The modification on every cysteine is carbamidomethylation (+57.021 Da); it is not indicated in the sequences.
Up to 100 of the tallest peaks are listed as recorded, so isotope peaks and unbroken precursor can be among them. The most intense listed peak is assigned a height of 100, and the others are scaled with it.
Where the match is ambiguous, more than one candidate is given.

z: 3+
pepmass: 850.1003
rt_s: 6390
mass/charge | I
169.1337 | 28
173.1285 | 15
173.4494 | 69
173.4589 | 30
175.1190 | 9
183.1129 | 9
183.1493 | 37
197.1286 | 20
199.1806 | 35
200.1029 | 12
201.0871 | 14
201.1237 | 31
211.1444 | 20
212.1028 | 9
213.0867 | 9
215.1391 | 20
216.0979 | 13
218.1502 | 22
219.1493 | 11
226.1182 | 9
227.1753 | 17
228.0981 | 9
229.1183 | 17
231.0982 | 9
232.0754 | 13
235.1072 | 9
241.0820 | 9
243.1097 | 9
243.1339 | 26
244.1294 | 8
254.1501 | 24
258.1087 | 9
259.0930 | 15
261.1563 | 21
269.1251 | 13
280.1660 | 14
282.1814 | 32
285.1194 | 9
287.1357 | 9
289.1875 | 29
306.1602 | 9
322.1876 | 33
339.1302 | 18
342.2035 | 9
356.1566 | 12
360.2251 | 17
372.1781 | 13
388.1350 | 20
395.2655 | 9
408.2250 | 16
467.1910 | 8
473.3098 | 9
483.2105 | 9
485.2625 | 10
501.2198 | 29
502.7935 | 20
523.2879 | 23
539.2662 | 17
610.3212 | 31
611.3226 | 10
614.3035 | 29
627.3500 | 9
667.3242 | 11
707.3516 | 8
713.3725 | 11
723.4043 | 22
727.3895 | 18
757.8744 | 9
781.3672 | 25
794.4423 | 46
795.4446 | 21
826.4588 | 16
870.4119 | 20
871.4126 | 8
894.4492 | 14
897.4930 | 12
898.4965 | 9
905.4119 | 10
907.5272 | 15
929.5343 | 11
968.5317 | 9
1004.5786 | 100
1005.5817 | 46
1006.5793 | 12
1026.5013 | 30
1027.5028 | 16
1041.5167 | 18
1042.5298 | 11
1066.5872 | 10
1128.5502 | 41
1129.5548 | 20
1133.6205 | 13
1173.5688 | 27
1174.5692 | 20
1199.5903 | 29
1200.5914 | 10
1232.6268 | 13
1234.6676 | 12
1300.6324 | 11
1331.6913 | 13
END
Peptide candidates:
#1 ILEEEIVAAEGCTEPIALSYAAAK (0.99)
PTMs: only the fixed ones
Elemental formula: C112H182N26O39S
Theoretical neutral mass: 2547.2778 Da
Mass error: +0.5 ppm
Share of listed intensity explained: 41%
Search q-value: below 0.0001
From protein: UPF0597 protein FN1147 (FN1147, Q8REF9)
Protein's organism: Fusobacterium nucleatum
Neutral mass: 2547.279 Da
Stretches of unproven order: E10-C12, A23-K24
Annotated peaks:
- y2+, 218.1502
- y3+, 289.1875
- y4+, 360.2251
- y5+, 523.2879
- y6+, 610.3212
- y7+, 723.4043
- y8+, 794.4423
- y9+, 907.5272
- y10+, 1004.5786
- y10++, 502.7935
- y11+, 1133.6205
- y12+, 1234.6676
- b2+, 227.1753
- b4+, 485.2625
- b5+, 614.3035
- b6+, 727.3895
- b7+, 826.4588
- b8+, 897.4930
- b9+, 968.5317
- y2-NH3+, 201.1237
- a2+, 199.1806
- int(AEG), 258.1087
- int(PIA), 282.1814
- int(EIV), 342.2035
- int(LEE), 372.1781
- int(EEE), 388.1350
- int(PIAL), 395.2655
- int(LEEE), 501.2198
- y6+ isotope, 611.3226
- y8+ isotope, 795.4446
- b8+ isotope, 898.4965
- y10+ isotope, 1005.5817
- y10+ 2nd isotope, 1006.5793

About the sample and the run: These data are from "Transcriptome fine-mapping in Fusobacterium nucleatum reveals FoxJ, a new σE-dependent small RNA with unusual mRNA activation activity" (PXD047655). The biological material was derived from Fusobacterium nucleatum subsp. nucleatum ATCC 23726. Conditions of this sample: strain: ATCC 23726; material: cells; genome: NZ_CP028109.1. The peptides result from digestion with trypsin. Mass spectrometer Orbitrap Fusion, fragmentation HCD.